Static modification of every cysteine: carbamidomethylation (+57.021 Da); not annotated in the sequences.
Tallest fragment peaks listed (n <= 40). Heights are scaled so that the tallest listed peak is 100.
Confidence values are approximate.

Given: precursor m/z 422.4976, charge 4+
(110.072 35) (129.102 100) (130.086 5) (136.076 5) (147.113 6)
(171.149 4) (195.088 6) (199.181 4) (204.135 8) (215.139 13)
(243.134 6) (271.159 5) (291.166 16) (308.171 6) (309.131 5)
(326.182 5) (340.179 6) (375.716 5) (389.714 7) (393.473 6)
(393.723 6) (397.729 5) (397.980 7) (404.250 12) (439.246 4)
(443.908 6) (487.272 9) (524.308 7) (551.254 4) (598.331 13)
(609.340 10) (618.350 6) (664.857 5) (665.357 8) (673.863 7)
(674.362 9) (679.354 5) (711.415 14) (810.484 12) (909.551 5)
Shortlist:
* VKLENGHVVLGHISGK (near certain, 99%)
Mods: none; Precursor mass error: +2.1 ppm; Explained intensity: 83%; Bonds covered: 13 of 15; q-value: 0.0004; Protein's organism: Burkholderia thailandensis; Neutral mass: 1685.961 Da; Order not shown by the fragments: N5-H7
Explained peaks:
147.11 y1+ +K
204.14 y2+ +G
291.17 y3+ +S
404.25 y4+ +I
271.16 y5++ +H
598.33 y6+ +G
711.42 y7+ +L
810.48 y8+ +V
909.55 y9+ +V
609.34 y12++ +NGH
673.86 y13++ +E
487.27 y14+++ +L
397.73 y15++++ +K
389.71 b7++
439.25 b8++ +V
129.10 y1-H2O+
130.09 y1-NH3+
664.86 y13-H2O++
195.09 internal-GH
215.14 internal-LE-CO
243.13 internal-LE
308.17 internal-LGH
309.13 internal-NGH
110.07 H immonium
397.98 y15++++ 13C
665.36 y13-H2O++ 13C
674.36 y13++ 13C

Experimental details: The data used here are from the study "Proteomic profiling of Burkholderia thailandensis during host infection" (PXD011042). The study's record names Homo sapiens and Burkholderia thailandensis. The proteins underwent trypsin digestion. MS instrument: Q Exactive.